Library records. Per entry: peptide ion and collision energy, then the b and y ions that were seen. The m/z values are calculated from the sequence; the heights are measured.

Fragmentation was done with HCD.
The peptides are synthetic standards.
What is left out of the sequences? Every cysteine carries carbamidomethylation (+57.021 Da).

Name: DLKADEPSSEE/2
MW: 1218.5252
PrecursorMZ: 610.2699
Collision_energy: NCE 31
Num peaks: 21
148.060 100 y1
229.118 15 b2
277.103 23 y2
336.664 3 b6^2
357.213 7 b3
364.135 22 y3
385.190 11 b7^2
428.250 20 b4
428.706 5 b8^2
451.167 7 y4
472.222 5 b9^2
543.277 28 b5
548.220 80 y5
672.320 86 b6
677.262 3 y6
769.373 6 b7
856.405 25 b8
863.326 1 y8
943.437 22 b9
991.421 15 y9
1072.479 15 b10

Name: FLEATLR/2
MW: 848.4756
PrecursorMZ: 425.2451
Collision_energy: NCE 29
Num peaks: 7
175.119 8 y1
261.160 12 b2
288.203 2 y2
389.251 5 y3
460.288 27 y4
589.330 100 y5
702.414 22 y6

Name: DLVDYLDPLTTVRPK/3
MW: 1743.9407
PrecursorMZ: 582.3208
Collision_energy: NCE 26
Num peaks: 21
229.118 88 b2
244.166 5 y2
328.187 11 b3
351.219 1 y6^2
400.267 5 y3
443.214 5 b4
456.287 34 y8^2
499.335 4 y4
513.801 18 y9^2
570.343 18 y10^2
600.383 11 y5
606.277 11 b5
651.874 36 y11^2
701.430 18 y6
709.388 100 y12^2
758.922 92 y13^2
814.515 4 y7
834.388 1 b7
911.567 52 y8
1026.594 16 y9
1139.678 4 y10

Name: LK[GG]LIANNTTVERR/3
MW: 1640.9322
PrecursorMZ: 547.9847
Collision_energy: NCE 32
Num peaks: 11
166.114 2 y2^2
175.119 5 y1
331.220 3 y2
356.229 6 b2
469.313 4 b3
495.260 2 y8^2
530.778 18 y9^2
542.311 2 b9^2
587.320 34 y10^2
643.862 100 y11^2
764.931 25 y12^2